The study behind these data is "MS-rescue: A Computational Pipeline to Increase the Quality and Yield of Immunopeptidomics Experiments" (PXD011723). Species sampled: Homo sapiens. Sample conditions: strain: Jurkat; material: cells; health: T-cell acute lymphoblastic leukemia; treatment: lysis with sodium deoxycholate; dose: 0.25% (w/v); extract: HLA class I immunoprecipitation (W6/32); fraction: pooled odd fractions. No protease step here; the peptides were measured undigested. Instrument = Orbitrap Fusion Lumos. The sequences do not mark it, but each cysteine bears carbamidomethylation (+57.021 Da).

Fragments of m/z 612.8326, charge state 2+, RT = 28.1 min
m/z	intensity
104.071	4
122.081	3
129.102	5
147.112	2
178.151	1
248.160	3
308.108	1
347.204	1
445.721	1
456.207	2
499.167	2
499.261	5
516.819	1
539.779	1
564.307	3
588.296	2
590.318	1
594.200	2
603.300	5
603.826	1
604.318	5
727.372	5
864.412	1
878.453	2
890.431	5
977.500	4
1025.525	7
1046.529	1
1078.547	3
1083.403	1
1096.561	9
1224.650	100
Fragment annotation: precursor (1224.650), y10 (1096.561), y9 (1025.525), precursor-NH3++ (604.318), y1-H2O (129.102), b9 (977.500), y2 (248.160), b10 (1078.547), y8 (878.453), y1 (147.112), b3 (347.204), b8 (864.412), precursor-H2O++ (603.826), b10++ (539.779)
Matches:
1) KAFNQSSTLTK - 0.99
Elemental formula: C53H89N15O18; Precursor error: -0.3 ppm; Explained intensity: 76%; Backbone bonds with an ion: 6 of 10; Neutral mass: 1223.651 Da; Residues the ladder does not order: N4-T8